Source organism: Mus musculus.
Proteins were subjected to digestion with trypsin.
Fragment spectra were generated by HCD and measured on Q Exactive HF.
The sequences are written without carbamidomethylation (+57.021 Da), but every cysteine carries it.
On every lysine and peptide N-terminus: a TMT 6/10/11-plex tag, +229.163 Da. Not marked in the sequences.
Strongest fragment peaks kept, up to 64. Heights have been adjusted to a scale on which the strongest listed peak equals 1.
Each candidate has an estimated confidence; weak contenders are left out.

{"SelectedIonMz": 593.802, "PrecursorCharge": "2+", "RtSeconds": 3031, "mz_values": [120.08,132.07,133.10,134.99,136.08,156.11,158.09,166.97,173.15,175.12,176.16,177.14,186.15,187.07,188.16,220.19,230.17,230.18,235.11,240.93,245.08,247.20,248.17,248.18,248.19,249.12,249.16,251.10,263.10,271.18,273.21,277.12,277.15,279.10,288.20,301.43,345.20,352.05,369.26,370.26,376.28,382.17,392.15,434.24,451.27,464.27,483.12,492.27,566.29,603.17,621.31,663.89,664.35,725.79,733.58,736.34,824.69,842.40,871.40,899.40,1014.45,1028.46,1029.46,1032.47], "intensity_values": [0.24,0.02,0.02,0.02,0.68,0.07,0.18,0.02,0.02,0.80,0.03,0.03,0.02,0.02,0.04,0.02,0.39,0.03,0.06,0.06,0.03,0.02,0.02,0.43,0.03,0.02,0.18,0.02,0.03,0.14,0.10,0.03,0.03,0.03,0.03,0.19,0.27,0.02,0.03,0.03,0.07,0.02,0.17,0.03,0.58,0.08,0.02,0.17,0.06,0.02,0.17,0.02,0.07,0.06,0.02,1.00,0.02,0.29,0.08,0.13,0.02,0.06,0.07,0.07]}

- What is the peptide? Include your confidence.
  1) DFEDYIR - 99%

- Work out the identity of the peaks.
  120.08 F immonium, 136.08 Y immonium, 158.09 y1-NH3, 175.12 y1, 230.17 intact tag, 245.08 int(ED), 249.12 int(FE-CO), 249.16 int(YI-CO), 251.10 int(DY-CO), 271.18 y2-NH3, 277.12 int(FE), 277.15 int(YI), 279.10 int(DY), 288.20 y2, 345.20 b1, 392.15 int(FED), 434.24 y3-NH3, 451.27 y3, 464.27 a2, 492.27 b2, 566.29 y4, 621.31 b3, 736.34 b4, 842.40 y6, 871.40 a5, 899.40 b5

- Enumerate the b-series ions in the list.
  b1, b2, b3, b4 and b5.